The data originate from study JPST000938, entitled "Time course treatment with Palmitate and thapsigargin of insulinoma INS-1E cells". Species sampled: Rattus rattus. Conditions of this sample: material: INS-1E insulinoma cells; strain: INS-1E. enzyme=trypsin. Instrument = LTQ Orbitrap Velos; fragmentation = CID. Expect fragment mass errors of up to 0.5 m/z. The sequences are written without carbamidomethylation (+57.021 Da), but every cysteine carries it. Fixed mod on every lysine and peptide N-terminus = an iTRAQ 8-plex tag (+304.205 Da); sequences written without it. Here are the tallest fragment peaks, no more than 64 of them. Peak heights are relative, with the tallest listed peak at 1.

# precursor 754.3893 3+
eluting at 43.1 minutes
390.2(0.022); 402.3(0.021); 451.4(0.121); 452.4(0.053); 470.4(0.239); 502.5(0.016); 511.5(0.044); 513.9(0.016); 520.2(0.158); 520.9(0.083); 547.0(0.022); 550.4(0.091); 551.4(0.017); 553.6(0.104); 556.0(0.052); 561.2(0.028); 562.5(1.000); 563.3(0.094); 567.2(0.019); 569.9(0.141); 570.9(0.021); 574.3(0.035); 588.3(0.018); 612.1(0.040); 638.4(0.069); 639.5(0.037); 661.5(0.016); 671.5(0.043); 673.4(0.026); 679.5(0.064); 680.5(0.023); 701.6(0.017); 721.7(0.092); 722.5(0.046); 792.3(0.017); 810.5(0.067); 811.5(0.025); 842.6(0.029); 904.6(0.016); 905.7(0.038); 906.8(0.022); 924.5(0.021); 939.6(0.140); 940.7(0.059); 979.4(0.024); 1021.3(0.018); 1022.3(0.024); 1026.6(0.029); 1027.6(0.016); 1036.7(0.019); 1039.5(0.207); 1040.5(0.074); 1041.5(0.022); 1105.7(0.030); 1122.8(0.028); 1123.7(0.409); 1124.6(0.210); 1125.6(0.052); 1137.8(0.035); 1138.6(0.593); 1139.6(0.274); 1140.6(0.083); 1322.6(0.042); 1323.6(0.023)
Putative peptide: M[+15.9949]DATANDVPSPYEVK, probability 0.99
Molecular formula: C84[13C]14H157N23[15N]2O33S
Monoisotopic mass: 2260.1507 Da
Intensity explained: 79%
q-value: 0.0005
Precursor neutral mass: 2260.146 Da
Residues whose order the peaks leave open: D2-A3, T4-A5
Fragment assignments: 451.4 y1, 550.4 y2, 679.5 y3, 842.6 y4, 939.6 y5, 470.4 y5 2+, 1026.6 y6, 1123.7 y7, 562.5 y7 2+, 612.1 y8 2+, 905.7 y14 2+, 638.4 b3, 810.5 b5, 924.5 b6, 1039.5 b7, 520.2 b7 2+, 1138.6 b8, 569.9 b8 2+, 1322.6 b10, 1105.7 y7-H2O, 553.6 y7-H2O 2+, 551.4 y2 isotope, 639.5 b3 isotope, 680.5 y3 isotope, 811.5 b5 isotope, 940.7 y5 isotope, 1027.6 y6 isotope, 1040.5 b7 isotope, 1124.6 y7 isotope, 1139.6 b8 isotope, 1323.6 b10 isotope